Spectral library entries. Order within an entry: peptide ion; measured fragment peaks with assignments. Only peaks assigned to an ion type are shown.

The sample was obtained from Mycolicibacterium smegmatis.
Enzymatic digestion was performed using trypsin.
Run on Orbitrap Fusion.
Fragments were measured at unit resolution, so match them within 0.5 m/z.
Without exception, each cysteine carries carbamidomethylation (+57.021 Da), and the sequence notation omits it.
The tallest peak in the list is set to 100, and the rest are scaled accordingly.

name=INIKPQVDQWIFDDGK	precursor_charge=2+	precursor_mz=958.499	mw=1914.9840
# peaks
	[228.2,100] b2
	[129.1,57] y1-H2O
	[581.3,18] y5
	[204.2,18] y2
	[319.2,15] y3
	[341.2,14] b3
	[434.2,12] y4
	[200.2,12] a2
	[694.3,10] y6
	[159.1,8] immonium W
	[724.7,8] y12^2
	[788.7,8] y13^2
	[211.2,8] b2-NH3
	[147.1,5] y1
	[186.2,4] y2-H2O
	[469.3,4] b4
	[1447.7,4] y12
Match confidence: 99%